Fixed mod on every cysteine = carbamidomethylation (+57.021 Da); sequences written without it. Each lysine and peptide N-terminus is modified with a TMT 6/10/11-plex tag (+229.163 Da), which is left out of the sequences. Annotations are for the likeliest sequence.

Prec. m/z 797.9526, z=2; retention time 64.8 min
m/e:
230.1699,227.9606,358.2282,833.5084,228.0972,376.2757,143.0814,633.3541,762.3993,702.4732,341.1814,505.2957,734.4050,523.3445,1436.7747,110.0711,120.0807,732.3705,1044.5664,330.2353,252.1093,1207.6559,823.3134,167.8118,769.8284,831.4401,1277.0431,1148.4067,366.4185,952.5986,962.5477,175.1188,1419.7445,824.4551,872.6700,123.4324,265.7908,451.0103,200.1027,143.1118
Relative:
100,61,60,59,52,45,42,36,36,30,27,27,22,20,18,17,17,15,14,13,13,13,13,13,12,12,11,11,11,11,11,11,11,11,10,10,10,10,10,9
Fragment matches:
ion	m/z
imm F	120.0807
intact tag	230.1699
a1	330.2353
b1	358.2282
y1	376.2757
b2	505.2957
y2	523.3445
b3	633.3541
a4	734.4050
b4	762.3993
y5	833.5084
y6	962.5477
Peptide candidates:
- QFQEPNVFK (confidence 99%)
Modified residues: only the fixed ones; Cleavages seen: 6 of 8; Protein match: Villin-like protein quail (qua, Q23989); Residues: 765-773; Measured neutral mass: 1593.891 Da

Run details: Taxonomy: Drosophila melanogaster. Sample conditions: material: embryos; time: 18-24 h after egg laying; extract: anti-HA immunoprecipitation; mixed conditions: BRWD3-HA IP and Oregon-R control IP, 3 replicates each. The proteins underwent trypsin digestion. Peptides were fragmented with HCD and the spectra were recorded on Orbitrap Fusion.